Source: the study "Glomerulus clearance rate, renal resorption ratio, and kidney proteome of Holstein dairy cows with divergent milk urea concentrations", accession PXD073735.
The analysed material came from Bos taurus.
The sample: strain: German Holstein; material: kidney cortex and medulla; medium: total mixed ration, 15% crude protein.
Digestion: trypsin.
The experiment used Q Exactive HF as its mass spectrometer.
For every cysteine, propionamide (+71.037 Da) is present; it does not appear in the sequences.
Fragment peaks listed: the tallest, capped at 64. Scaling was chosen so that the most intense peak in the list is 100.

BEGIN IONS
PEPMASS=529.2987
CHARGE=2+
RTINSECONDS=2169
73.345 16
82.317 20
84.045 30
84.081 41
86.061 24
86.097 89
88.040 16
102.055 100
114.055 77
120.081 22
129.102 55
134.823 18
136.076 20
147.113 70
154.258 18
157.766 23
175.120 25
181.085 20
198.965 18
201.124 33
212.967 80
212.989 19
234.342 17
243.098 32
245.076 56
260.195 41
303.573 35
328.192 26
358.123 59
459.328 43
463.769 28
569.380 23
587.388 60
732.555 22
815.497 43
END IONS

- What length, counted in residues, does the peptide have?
  A total of 9 residues.

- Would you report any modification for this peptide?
  Yes - acetylation on the N-terminus.

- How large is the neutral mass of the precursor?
  Subtract 1.00728 from the m/z and multiply the result by 2: 1056.583 Da.

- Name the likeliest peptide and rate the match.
  (ac)-AEDIQAKIK [firm]

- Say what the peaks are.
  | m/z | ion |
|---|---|
| 147.113 | y1 |
| 260.195 | y2 |
| 459.328 | y4 |
| 587.388 | y5 |
| 815.497 | y7 |
| 114.055 | b1 |
| 243.098 | b2 |
| 358.123 | b3 |
| 129.102 | y1-H2O |
| 463.769 | y8-H2O²⁺ |
| 86.061 | a1 |
| 245.076 | int(ED) |
| 84.045 | immonium E-H2O |
| 84.081 | immonium K-NH3 |
| 86.097 | immonium L/I |
| 88.040 | immonium D |
| 102.055 | immonium E |

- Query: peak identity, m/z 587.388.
  The ion observed at m/z 587.388 is y5. It represents the last 5 residues (QAKIK), charge 1+.

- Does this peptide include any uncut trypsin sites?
  1 in total, after K7.

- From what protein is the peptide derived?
  Cytochrome c oxidase subunit 6B1 (COX6B1, P00429), residues 2 to 10.